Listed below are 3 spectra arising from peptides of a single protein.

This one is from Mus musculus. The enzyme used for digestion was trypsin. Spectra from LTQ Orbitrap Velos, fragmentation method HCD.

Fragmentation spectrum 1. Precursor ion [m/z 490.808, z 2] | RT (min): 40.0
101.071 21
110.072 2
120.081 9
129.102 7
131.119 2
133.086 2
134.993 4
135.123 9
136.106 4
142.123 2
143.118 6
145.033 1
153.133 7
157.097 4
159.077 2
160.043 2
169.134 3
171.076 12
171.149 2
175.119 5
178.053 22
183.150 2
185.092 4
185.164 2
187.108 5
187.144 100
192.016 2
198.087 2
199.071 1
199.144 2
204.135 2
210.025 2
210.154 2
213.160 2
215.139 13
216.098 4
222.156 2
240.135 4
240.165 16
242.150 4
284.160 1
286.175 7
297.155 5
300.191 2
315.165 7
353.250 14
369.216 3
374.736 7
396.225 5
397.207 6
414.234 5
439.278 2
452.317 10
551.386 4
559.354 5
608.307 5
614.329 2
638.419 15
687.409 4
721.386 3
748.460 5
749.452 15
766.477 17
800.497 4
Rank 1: TLQSVVLSK(+6), 99%
Peak assignments: 101.071 -> imm(Q), 135.123 -> y1-H2O, 136.106 -> y1-NH3, 153.133 -> y1, 171.149 -> internal VV-CO, 185.164 -> internal VL-CO, 187.108 -> internal SV, 187.144 -> a2, 198.087 -> internal QS-H2O, 199.144 -> internal VV, 213.160 -> internal VL, 215.139 -> b2, 216.098 -> internal QS, 222.156 -> y2-H2O, 240.165 -> y2, 242.150 -> internal LQ, 286.175 -> internal SVV, 297.155 -> internal QSV-H2O, 300.191 -> internal VLS, 315.165 -> internal QSV, 353.250 -> y3, 374.736 -> y7-H2O^2, 414.234 -> internal QSVV, 452.317 -> y4, 551.386 -> y5, 638.419 -> y6, 748.460 -> y7-H2O, 749.452 -> y7-NH3, 766.477 -> y7

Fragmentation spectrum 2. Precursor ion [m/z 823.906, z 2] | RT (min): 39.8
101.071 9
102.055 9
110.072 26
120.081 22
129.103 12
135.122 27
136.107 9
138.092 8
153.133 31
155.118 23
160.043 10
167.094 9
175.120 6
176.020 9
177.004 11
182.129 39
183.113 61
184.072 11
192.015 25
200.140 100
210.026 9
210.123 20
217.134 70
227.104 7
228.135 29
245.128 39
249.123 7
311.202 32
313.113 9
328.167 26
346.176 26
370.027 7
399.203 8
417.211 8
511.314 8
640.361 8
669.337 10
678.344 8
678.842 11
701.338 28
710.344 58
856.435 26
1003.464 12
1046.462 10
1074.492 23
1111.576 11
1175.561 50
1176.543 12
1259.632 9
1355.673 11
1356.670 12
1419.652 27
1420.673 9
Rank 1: QVPFTAM(ox)SEESISAK(+6), 99%
Peak assignments: 101.071 -> a1, 102.055 -> imm(E), 120.081 -> imm(F), 135.122 -> y1-H2O, 136.107 -> y1-NH3, 153.133 -> y1, 200.140 -> a2, 210.123 -> b2-H2O, 217.134 -> internal PF-CO, 228.135 -> b2, 245.128 -> internal PF, 249.123 -> internal FT, 311.202 -> y3, 328.167 -> internal PFT-H2O, 346.176 -> internal PFT, 417.211 -> internal PFTA, 511.314 -> y5, 640.361 -> y6, 678.344 -> y13-CH4SO^2, 678.842 -> y13-CH4SO^2 iso1, 701.338 -> y13-H2O^2, 710.344 -> y13^2, 856.435 -> y8, 1003.464 -> y9, 1074.492 -> y10, 1175.561 -> y11, 1355.673 -> y13-CH4SO, 1356.670 -> y13-CH4SO iso1, 1419.652 -> y13

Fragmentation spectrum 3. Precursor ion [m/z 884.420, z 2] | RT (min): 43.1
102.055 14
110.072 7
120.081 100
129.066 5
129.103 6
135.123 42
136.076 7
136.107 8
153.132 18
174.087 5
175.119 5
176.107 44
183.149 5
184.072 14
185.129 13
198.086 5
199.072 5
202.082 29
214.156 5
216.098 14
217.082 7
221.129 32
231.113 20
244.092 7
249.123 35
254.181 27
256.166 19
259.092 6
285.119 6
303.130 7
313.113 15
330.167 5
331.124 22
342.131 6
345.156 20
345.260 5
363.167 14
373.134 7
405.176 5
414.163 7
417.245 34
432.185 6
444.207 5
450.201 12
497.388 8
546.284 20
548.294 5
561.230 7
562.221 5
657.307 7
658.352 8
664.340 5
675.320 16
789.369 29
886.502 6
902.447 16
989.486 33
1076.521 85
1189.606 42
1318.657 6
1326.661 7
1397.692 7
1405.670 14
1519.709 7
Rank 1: FTNSELSSLNEEYTK(+6), 99%
Peak assignments: 102.055 -> imm(E), 120.081 -> imm(F), 135.123 -> y1-H2O, 136.076 -> imm(Y), 136.107 -> y1-NH3, 153.132 -> y1, 174.087 -> internal NS-CO, 184.072 -> internal NS-H2O, 198.086 -> internal TN-H2O, 199.072 -> internal SE-H2O, 202.082 -> internal NS, 216.098 -> internal TN, 217.082 -> internal SE, 221.129 -> a2, 231.113 -> b2-H2O, 244.092 -> internal NE, 249.123 -> b2, 254.181 -> y2, 259.092 -> internal EE, 285.119 -> internal TNS-H2O, 303.130 -> internal TNS, 313.113 -> internal NSE-H2O, 330.167 -> internal SEL, 331.124 -> internal NSE, 345.156 -> b3-H2O, 363.167 -> b3, 373.134 -> internal NEE, 417.245 -> y3, 432.185 -> b4-H2O, 444.207 -> internal NSEL, 450.201 -> b4, 546.284 -> y4, 561.230 -> b5-H2O, 562.221 -> b5-NH3, 657.307 -> y5-H2O, 675.320 -> y5, 789.369 -> y6, 902.447 -> y7, 989.486 -> y8, 1076.521 -> y9, 1189.606 -> y10, 1318.657 -> y11, 1405.670 -> y12, 1519.709 -> y13

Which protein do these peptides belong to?
DNA mismatch repair protein Msh2 (Msh2, P43247).

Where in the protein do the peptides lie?
TLQSVVLSK (74-82), FTNSELSSLNEEYTK (551-565), QVPFTAMSEESISAK (893-907).

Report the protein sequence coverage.
The protein has 935 residues and they cover 39 of them (4%).